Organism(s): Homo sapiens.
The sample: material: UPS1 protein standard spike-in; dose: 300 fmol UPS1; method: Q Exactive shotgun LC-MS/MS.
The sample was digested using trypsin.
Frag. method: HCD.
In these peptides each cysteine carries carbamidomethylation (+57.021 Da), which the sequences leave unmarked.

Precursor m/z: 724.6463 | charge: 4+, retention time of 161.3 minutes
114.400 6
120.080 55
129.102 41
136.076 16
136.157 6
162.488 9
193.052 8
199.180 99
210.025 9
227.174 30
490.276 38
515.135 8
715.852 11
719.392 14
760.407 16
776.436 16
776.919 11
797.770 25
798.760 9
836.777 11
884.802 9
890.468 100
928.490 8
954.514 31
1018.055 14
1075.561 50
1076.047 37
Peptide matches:
1) LIYDLKDQGGELLSLRYDLTVPFAR: highly likely, 90%
Modifications: none | Share of listed intensity explained: 64% | Bond coverage: 6 of 24 | Protein match: Histidine--tRNA ligase, cytoplasmic (HARS1, P12081) | Species: Homo sapiens | Measured neutral mass: 2894.556 Da | Residues the ladder does not order: Y3-D4, L5-K6, Q8-L13, S14-V21, P22-R25
Peaks accounted for: 890.468 is y(23)+++ | 199.180 is a(2)+ | 120.080 is imm F | 1075.561 is y(19)++ | 490.276 is y(4)+ | 227.174 is b(2)+ | 797.770 is y(21)+++ | 136.076 is imm Y | 719.392 is y(12)++ | 1018.055 is y(18)++